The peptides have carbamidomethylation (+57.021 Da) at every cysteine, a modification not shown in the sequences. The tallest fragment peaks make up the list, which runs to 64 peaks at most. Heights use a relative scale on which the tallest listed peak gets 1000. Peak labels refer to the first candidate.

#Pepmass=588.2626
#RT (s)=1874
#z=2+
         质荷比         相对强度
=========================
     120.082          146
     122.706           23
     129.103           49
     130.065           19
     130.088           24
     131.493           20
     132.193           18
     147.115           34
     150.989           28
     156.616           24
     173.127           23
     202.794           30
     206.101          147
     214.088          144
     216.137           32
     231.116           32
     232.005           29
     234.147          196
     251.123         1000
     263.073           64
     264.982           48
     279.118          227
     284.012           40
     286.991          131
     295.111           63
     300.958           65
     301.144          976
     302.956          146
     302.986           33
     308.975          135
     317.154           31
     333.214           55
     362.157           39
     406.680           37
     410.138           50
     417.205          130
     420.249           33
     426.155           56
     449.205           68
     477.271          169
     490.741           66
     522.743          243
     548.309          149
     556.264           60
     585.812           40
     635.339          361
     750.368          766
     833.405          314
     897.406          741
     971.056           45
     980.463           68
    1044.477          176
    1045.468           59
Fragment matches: 251.123 = a2+; 750.368 = y8+; 897.406 = y9+; 635.339 = y7+; 833.405 = y9-CH4SO+; 522.743 = y10++; 279.118 = b2+; 234.147 = y2+; 1044.477 = y10+; 477.271 = y5+; 548.309 = y6+; 120.082 = immonium F; 417.205 = y9-CH4SO++; 449.205 = y9++; 490.741 = y10-CH4SO++; 263.073 = int M(ox)D; 295.111 = int FM(ox); 556.264 = parent-CH4SO++; 426.155 = b3+; 333.214 = y3+; 129.103 = y1-H2O+; 362.157 = b3-CH4SO+; 147.115 = y1+; 420.249 = y4+; 216.137 = y2-H2O+; 130.088 = y1-NH3+
Likeliest peptide: MFM(ox)DSAGSVSK
Conf.: confident
Molecular formula: C48H78N12O18S2 | Monoisotopic mass: 1174.4998 Da | Mass error: +9.2 ppm | Matched intensity: 68% | Cleavages seen: 10 of 10 | Source protein: Erlin-2 (ERLIN2, O94905) | Order taken from the database: none

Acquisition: Material from Homo sapiens was analysed. These are HCD spectra.